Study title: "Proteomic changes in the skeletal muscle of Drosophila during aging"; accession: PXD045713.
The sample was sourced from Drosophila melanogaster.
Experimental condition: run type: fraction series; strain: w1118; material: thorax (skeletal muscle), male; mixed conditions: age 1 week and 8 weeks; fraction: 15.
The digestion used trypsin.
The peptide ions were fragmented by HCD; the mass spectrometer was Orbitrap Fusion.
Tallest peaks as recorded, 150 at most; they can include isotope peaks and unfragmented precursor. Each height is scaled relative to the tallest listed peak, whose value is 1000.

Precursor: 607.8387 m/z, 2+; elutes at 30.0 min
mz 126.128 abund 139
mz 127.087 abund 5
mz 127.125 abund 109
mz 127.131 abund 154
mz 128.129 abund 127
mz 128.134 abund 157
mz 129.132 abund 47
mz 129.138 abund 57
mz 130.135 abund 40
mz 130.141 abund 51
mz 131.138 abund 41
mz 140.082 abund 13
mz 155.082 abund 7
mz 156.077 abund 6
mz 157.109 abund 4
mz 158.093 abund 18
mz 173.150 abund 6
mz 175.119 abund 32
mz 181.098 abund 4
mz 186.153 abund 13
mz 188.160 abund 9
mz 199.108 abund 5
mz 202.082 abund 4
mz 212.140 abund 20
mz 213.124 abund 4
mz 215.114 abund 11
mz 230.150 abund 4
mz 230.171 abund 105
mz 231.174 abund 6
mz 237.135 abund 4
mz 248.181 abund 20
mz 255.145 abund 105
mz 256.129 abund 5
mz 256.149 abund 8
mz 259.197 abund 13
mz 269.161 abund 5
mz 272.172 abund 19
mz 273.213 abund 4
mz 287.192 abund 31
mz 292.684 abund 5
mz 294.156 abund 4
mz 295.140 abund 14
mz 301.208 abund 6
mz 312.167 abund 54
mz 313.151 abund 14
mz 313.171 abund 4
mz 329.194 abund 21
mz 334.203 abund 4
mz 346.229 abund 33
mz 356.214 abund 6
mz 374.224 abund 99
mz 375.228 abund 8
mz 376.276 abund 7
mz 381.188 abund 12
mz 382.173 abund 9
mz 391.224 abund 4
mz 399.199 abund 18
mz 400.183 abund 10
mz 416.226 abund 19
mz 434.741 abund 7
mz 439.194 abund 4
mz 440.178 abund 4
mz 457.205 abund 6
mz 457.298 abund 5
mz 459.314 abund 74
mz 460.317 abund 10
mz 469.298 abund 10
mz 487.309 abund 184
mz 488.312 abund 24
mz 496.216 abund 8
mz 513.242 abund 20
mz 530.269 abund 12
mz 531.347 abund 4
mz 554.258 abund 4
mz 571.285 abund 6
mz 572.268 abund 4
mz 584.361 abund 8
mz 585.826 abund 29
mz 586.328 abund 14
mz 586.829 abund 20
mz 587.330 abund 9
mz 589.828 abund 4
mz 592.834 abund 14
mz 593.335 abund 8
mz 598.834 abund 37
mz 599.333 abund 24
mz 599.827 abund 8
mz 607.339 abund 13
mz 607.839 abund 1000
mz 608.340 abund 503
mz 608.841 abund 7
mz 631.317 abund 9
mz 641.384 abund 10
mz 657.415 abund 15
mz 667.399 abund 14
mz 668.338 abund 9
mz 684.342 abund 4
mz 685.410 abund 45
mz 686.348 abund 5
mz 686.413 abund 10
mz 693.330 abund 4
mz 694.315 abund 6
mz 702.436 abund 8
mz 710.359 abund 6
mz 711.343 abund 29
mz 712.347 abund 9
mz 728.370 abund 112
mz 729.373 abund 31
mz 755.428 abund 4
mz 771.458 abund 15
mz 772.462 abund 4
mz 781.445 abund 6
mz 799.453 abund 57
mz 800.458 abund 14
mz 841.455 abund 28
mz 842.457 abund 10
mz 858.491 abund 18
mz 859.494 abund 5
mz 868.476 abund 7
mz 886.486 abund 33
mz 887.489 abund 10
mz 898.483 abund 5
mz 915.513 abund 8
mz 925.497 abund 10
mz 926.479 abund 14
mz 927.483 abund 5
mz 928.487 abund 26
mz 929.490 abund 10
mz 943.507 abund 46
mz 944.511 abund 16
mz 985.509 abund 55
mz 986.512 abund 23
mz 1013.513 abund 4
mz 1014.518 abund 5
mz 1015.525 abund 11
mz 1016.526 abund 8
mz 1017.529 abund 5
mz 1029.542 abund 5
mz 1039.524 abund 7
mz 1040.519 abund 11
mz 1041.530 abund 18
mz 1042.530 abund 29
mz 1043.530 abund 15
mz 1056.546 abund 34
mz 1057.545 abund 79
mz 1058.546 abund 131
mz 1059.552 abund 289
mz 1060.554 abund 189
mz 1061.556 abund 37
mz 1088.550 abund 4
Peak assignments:
126.128  tag reporter
127.087  internal-GP-28
127.125  tag reporter
127.131  tag reporter
128.129  tag reporter
128.134  tag reporter
129.132  tag reporter
129.138  tag reporter
130.135  tag reporter
130.141  tag reporter
131.138  tag reporter
155.082  internal-GP
157.109  y1-18
158.093  y1-17
175.119  y1
181.098  internal-PT-18
199.108  internal-PT
202.082  internal-NS
230.171  intact tag
231.174  intact tag+i
255.145  y2-17
256.149  y2-17+i
259.197  a1
272.172  y2
287.192  b1
295.140  internal-PTN-18
312.167  y3-17
313.151  internal-PTN
313.171  y3-17+i
329.194  y3
346.229  a2
356.214  b2-18
374.224  b2
375.228  b2+i
399.199  y4-17
400.183  internal-PTNS
416.226  y4
457.205  internal-PTNSG
459.314  a3
460.317  a3+i
469.298  b3-18
487.309  b3
488.312  b3+i
513.242  y5-17
530.269  y5
554.258  internal-PTNSGP
584.361  b4
598.834  precursor-18(2+)
599.333  precursor-18(2+)+i
607.839  precursor(2+)
608.340  precursor(2+)+i
608.841  precursor(2+)+2i
631.317  y6
657.415  a5
667.399  b5-18
685.410  b5
686.413  b5+i
710.359  y7-18
711.343  y7-17
712.347  y7-17+i
728.370  y7
729.373  y7+i
771.458  a6
772.462  a6+i
781.445  b6-18
799.453  b6
800.458  b6+i
841.455  y8
842.457  y8+i
858.491  a7
859.494  a7+i
868.476  b7-18
886.486  b7
887.489  b7+i
915.513  a8
925.497  b8-18
926.479  b8-17
927.483  b8-17+i
928.487  y9
929.490  y9+i
943.507  b8
944.511  b8+i
Top candidate: [TMT6plex]-GSLPTNSGPR - 0.99
Modifications: a TMT 6/10/11-plex tag on the N-terminus
Elemental formula: C48[13C]4H88N15[15N]O17
Calculated mass: 1213.6618 Da
Precursor mass error: +0.9 ppm
Matched intensity: 75%
Bond coverage: 9 of 9